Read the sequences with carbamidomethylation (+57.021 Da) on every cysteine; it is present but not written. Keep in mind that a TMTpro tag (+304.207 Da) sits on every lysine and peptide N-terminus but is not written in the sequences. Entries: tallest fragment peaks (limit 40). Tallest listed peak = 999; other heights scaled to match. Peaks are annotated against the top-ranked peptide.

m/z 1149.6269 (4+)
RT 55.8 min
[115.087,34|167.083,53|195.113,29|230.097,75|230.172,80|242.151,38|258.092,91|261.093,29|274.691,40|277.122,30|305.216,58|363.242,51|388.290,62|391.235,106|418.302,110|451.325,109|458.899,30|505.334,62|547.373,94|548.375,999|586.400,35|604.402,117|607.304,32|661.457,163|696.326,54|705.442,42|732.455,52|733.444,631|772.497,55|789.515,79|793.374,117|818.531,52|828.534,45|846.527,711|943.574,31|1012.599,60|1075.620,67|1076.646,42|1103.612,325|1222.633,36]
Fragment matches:
| m/z | ion |
|---|---|
| 195.113 | internal-PP |
| 230.097 | internal-PC-CO |
| 242.151 | internal-IQ |
| 258.092 | internal-PC |
| 261.093 | internal-ME |
| 274.691 | y(2)++ |
| 305.216 | intact tag |
| 391.235 | internal-PPPV |
| 418.302 | b(1)+ |
| 451.325 | y(1)+ |
| 505.334 | b(2)+ |
| 548.375 | y(2)+ |
| 604.402 | b(3)+ |
| 661.457 | y(3)+ |
| 733.444 | b(4)+ |
| 772.497 | y(4)-NH3+ |
| 789.515 | y(4)+ |
| 818.531 | a(5)+ |
| 846.527 | b(5)+ |
| 943.574 | b(6)+ |
| 1075.620 | a(7)+ |
| 1103.612 | b(7)+ |
Possible identities:
  LSVEIPCPPPVSEADLSTDEKGEVQMEFIQLPK, probability 90%
Modified residues: only the fixed ones
Elemental formula: C186[13C]21H335N41[15N]6O64S2
Backbone bonds with an ion: 11 of 32
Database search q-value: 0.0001
Precursor neutral mass: 4594.478 Da

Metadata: Organism: Mus musculus. Sample conditions: material: medial prefrontal cortex. The peptides result from digestion with trypsin. The peptides were measured on Orbitrap Fusion Lumos.